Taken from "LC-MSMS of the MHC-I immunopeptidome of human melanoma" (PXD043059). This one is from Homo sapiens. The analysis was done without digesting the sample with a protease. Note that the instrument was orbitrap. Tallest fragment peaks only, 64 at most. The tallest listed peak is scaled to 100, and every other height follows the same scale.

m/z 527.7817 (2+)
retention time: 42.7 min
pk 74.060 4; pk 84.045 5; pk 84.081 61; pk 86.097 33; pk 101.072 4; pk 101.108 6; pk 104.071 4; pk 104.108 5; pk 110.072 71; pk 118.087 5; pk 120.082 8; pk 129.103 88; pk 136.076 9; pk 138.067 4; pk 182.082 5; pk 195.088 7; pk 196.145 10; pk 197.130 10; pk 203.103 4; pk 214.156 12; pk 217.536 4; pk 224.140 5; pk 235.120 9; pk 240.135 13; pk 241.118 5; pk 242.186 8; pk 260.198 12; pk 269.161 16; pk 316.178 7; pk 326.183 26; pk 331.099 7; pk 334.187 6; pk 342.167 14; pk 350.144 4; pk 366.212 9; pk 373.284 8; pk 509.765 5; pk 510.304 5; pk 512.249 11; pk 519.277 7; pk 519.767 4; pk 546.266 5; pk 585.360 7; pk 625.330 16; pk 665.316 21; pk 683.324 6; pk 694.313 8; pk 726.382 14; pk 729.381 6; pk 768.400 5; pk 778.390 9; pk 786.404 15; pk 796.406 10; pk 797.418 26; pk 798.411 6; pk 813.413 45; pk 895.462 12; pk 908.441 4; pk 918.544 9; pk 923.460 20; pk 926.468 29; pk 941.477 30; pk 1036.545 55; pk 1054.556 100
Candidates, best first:
- KEATDAIGHL: 99%
Modified residues: none
Molecular formula: C45H75N13O16
Precursor error: +3.2 ppm
Fragment annotation:
pk 74.060 4 immonium T; pk 84.045 5 immonium E-H2O; pk 84.081 61 immonium K-NH3; pk 86.097 33 immonium L/I; pk 101.072 4 unknown; pk 101.108 6 a1; pk 104.071 4 unknown; pk 104.108 5 unknown; pk 110.072 71 immonium H; pk 118.087 5 unknown; pk 120.082 8 unknown; pk 129.103 88 unknown; pk 136.076 9 unknown; pk 138.067 4 unknown; pk 182.082 5 unknown; pk 195.088 7 unknown; pk 196.145 10 unknown; pk 197.130 10 unknown; pk 203.103 4 unknown; pk 214.156 12 unknown; pk 217.536 4 unknown; pk 224.140 5 unknown; pk 235.120 9 unknown; pk 240.135 13 b2-H2O; pk 241.118 5 b2-NH3; pk 242.186 8 unknown; pk 260.198 12 unknown; pk 269.161 16 y2; pk 316.178 7 unknown; pk 326.183 26 y3; pk 331.099 7 unknown; pk 334.187 6 unknown; pk 342.167 14 unknown; pk 350.144 4 unknown; pk 366.212 9 unknown; pk 373.284 8 unknown; pk 509.765 5 unknown; pk 510.304 5 y5; pk 512.249 11 unknown; pk 519.277 7 unknown; pk 519.767 4 unknown; pk 546.266 5 unknown; pk 585.360 7 unknown; pk 625.330 16 y6; pk 665.316 21 unknown; pk 683.324 6 unknown; pk 694.313 8 unknown; pk 726.382 14 y7; pk 729.381 6 b7; pk 768.400 5 b8-H2O; pk 778.390 9 unknown; pk 786.404 15 b8; pk 796.406 10 unknown; pk 797.418 26 y8; pk 798.411 6 unknown; pk 813.413 45 unknown; pk 895.462 12 a9; pk 908.441 4 y9-H2O; pk 918.544 9 unknown; pk 923.460 20 b9; pk 926.468 29 y9; pk 941.477 30 unknown; pk 1036.545 55 unknown; pk 1054.556 100 parent
Likely interfering peptide: HPVHPDIKL/2 at m/z 528.31, with b2 235.12, y2 260.20, b3 334.19, y3 373.28, y5 585.36, b6 683.32, y8 918.54